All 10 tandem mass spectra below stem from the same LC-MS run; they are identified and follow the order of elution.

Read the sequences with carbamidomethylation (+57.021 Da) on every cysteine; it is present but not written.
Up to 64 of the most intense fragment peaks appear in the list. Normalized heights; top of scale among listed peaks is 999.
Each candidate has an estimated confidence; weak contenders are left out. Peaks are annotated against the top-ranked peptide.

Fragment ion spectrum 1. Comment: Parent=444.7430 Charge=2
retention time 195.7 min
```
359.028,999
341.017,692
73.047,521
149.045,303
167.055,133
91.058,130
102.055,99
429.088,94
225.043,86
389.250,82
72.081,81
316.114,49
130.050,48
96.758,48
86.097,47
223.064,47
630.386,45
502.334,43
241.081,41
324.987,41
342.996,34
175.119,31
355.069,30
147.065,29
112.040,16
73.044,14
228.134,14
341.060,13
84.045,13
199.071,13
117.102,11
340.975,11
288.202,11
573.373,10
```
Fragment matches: imm E-H2O at 84.045 | imm L/I at 86.097 | a1 at 102.055 | b1 at 130.050 | y1 at 175.119 | b2-H2O at 241.081 | y2 at 288.202 | b3 at 316.114 | y3 at 389.250 | y4 at 502.334 | y5 at 573.373 | y6 at 630.386
Matches:
- [+42.0106]-SEGAITIR (highly likely)
Precursor neutral mass: 887.471 Da

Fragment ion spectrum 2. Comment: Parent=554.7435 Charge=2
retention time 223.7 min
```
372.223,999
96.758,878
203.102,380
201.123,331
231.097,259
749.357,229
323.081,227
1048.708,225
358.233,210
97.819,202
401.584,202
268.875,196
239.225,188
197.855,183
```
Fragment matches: y2-NH3 at 201.123 | a2 at 203.102 | b2 at 231.097 | y4 at 372.223 | y7 at 749.357
Matches:
- TEEDFDPGAK (highly likely)
Precursor neutral mass: 1107.472 Da

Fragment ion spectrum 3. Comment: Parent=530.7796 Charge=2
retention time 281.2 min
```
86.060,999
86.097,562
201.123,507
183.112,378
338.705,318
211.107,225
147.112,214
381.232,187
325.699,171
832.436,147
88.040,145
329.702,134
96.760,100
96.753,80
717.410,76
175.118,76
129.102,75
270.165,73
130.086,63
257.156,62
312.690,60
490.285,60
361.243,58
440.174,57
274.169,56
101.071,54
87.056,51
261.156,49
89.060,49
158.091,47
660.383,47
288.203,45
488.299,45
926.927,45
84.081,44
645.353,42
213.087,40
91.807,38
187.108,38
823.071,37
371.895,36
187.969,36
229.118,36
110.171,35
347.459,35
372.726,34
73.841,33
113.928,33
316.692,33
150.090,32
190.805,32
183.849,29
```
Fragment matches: imm K-NH3 at 84.081 | imm L/I at 86.097 | imm D at 88.040 | y1-H2O at 129.102 | y1-NH3 at 130.086 | y1 at 147.112 | a2 at 201.123 | b2-H2O at 211.107 | b2 at 229.118 | y3 at 361.243 | b5-H2O at 440.174 | y4 at 490.285 | y6 at 660.383 | y7 at 717.410 | y8 at 832.436
Matches:
- EVDGGLETIK (almost certain)
Precursor neutral mass: 1059.545 Da

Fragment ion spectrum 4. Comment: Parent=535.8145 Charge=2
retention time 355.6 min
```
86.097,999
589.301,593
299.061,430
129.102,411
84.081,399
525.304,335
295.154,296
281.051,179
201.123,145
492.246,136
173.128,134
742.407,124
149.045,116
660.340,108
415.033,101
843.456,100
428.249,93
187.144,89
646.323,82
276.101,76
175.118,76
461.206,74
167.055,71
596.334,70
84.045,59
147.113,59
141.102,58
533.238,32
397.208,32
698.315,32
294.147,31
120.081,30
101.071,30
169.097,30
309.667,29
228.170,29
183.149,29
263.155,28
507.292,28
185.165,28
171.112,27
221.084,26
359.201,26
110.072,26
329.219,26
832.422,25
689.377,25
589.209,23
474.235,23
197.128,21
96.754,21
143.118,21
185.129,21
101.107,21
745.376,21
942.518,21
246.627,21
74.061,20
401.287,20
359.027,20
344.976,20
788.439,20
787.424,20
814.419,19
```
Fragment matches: imm T at 74.061 | imm E-H2O at 84.045 | imm K-NH3 at 84.081 | imm L/I at 86.097 | a1 at 101.107 | y1 at 175.118 | b2 at 228.170 | b3 at 329.219 | y3 at 401.287 | y6 at 742.407 | y7 at 843.456 | y8 at 942.518
Matches:
- KVTPEDLIR (almost certain)
Precursor neutral mass: 1069.614 Da
Looks chimeric with: M[+15.9949]QKEIVSLAPPTM[+15.9949]K, charge 3, m/z 535.62; its peaks: y1 at 147.113 | b2 at 276.101 | y2 at 294.147 | y4 at 492.246 | b4 at 533.238 | y5 at 589.301 | b5 at 646.323 | y6 at 660.340 | b7 at 832.422

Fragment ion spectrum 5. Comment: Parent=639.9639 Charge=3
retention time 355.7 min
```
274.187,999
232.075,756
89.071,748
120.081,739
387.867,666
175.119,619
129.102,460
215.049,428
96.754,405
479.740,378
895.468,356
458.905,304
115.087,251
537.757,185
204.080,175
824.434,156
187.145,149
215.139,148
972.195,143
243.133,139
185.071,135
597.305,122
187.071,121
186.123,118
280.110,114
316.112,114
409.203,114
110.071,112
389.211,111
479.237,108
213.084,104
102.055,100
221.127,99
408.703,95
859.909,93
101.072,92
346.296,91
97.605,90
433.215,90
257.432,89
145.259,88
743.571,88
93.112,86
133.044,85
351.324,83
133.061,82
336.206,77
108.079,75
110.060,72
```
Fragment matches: imm E at 102.055 | imm H at 110.071 | imm F at 120.081 | imm C(cam) at 133.044 | y1 at 175.119 | a2 at 204.080 | b2 at 232.075 | y2 at 274.187 | int(EAD) at 316.112 | y3 at 389.211 | y5 at 597.305 | y7 at 824.434 | y8 at 895.468
Matches:
- ACFTEADEVANLHADVR (highly likely)
Precursor neutral mass: 1916.870 Da

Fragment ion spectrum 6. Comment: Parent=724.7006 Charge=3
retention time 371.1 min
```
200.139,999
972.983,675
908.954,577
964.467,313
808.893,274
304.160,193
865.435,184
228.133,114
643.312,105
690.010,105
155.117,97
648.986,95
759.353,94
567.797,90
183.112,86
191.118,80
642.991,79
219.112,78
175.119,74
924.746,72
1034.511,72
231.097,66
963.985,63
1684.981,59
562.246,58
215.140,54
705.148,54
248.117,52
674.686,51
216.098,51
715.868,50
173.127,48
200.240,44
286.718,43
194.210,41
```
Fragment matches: y1 at 175.119 | a2 at 200.139 | int(QS) at 216.098 | b2 at 228.133 | y2 at 304.160 | y4 at 562.246 | y17+++ at 648.986 | y13++ at 759.353 | y14++ at 808.893 | y15++ at 865.435 | y16++ at 908.954 | y17-H2O++ at 963.985 | y17-NH3++ at 964.467 | y17++ at 972.983
Matches:
- NIQSIVAERDGDLAKEEER (highly likely)
Precursor neutral mass: 2171.080 Da

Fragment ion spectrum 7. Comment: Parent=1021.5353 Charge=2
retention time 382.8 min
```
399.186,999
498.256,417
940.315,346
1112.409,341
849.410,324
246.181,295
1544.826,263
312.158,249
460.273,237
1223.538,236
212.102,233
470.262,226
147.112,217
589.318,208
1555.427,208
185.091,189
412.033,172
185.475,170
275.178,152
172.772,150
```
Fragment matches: y1 at 147.112 | b2 at 185.091 | y2 at 246.181 | b4 at 399.186 | y4 at 460.273 | a5 at 470.262 | b5 at 498.256 | y5 at 589.318 | b16++ at 849.410 | y14 at 1544.826
Matches:
- SPVDVLNEVDKASVEDVVK (highly likely)
Precursor neutral mass: 2041.056 Da

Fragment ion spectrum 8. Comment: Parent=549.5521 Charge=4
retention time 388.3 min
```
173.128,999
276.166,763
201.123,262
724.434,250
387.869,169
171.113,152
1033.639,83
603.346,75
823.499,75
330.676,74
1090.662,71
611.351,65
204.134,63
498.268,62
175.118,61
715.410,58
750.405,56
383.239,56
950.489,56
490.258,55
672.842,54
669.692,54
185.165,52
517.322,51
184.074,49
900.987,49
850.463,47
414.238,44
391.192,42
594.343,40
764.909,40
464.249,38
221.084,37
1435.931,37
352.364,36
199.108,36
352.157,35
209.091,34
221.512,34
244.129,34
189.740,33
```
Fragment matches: b2 at 171.113 | y1 at 175.118 | y2 at 276.166 | y3 at 391.192 | y4 at 490.258 | y5 at 603.346 | y11++ at 672.842 | y6 at 750.405 | y13++ at 764.909 | y8 at 950.489
Matches:
- GIQPTGLLAHEKAEFIVDTR (almost certain)
Precursor neutral mass: 2194.179 Da

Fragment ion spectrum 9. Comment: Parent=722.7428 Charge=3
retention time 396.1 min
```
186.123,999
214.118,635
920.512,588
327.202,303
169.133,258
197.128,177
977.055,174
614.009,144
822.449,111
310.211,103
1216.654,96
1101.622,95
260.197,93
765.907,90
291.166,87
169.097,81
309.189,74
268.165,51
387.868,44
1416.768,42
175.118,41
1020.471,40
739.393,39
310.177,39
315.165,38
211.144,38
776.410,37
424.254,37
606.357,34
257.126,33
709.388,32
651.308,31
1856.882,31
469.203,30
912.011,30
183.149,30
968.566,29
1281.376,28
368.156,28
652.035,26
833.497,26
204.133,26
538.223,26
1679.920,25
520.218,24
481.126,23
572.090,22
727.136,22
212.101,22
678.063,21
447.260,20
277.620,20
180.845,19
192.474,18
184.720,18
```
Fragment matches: int(PV-CO) at 169.133 | int(LP-CO) at 183.149 | a2 at 186.123 | int(PV) at 197.128 | int(LP) at 211.144 | b2 at 214.118 | y2 at 260.197 | b3-H2O at 309.189 | b3-NH3 at 310.177 | int(VLP) at 310.211 | int(LNS) at 315.165 | b3 at 327.202 | b4 at 424.254 | y17+++ at 614.009 | y14++ at 765.907 | y15++ at 822.449 | y17++ at 920.512 | y18++ at 977.055 | y10 at 1101.622 | y11 at 1216.654 | y13 at 1416.768
Matches:
- NVLPVLNSIDGEGERLSILK (highly likely)
Precursor neutral mass: 2165.207 Da

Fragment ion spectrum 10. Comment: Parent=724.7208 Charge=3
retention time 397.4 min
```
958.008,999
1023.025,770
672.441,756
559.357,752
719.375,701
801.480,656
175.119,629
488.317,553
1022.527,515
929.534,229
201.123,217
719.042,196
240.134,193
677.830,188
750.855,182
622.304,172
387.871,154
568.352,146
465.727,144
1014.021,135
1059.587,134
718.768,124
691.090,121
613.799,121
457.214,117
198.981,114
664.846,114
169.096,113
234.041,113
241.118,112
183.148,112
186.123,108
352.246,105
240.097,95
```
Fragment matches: y1 at 175.119 | int(SL) at 201.123 | b2-H2O at 240.134 | b2-NH3 at 241.118 | b8-NH3++ at 457.214 | b8++ at 465.727 | y4 at 488.317 | y5 at 559.357 | b11-NH3++ at 613.799 | b11++ at 622.304 | y6 at 672.441 | b12-NH3++ at 677.830 | parent-NH3+++ at 719.042 | b13++ at 750.855 | y7 at 801.480 | y8 at 929.534 | y17++ at 958.008 | y18-NH3++ at 1014.021 | y18++ at 1022.527 | y18++ isotope at 1023.025
Matches:
- KEACGRLDIAEQELASLIR (almost certain)
Precursor neutral mass: 2171.141 Da

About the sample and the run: The specimen is from Trichoplax sp. H2. Conditions of this sample: material: whole animals. Protein digestion was performed with trypsin. Acquisition details: instrument Q Exactive, fragmentation HCD.